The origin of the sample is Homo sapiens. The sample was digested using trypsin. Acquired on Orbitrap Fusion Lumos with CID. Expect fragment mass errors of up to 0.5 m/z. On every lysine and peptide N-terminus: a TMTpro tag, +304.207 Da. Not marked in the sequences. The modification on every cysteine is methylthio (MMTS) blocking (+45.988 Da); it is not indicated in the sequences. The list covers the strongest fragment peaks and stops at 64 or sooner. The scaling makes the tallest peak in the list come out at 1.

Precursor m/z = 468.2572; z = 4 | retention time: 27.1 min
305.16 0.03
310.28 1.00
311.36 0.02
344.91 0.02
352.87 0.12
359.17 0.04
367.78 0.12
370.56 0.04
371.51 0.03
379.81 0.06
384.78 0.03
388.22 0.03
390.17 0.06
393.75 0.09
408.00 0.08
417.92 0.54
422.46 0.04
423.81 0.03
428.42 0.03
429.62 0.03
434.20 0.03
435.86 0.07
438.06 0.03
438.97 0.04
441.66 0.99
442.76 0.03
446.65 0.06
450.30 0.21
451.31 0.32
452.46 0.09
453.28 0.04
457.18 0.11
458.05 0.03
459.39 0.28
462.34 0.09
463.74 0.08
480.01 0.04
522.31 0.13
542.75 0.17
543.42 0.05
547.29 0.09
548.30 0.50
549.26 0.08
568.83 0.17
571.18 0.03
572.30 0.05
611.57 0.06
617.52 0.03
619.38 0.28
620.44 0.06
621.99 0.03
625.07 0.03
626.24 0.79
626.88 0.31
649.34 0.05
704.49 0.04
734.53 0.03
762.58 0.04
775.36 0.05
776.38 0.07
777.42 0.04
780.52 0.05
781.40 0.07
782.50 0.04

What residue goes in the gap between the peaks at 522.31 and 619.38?
The peaks are 97.07 apart, matching proline (P) with residue mass 97.05.

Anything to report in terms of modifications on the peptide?
Negative.

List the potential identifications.
1. QDTHGVGHDPAK: firm, 99%

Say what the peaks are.
310.28 = y6(3+) or y3(2+); 441.66 = y10(3+); 626.24 = b9(2+); 417.92 = b9(3+); 548.30 = b2; 451.31 = y1; 619.38 = y3; 450.30 = b10(3+); 542.75 = y8(2+); 568.83 = b8(2+); 522.31 = y2; 367.78 = y4(2+); 452.46 = y1 13C; 393.75 = b4(2+); 549.26 = b2 13C; 620.44 = y3 13C; 649.34 = b3; 734.53 = y4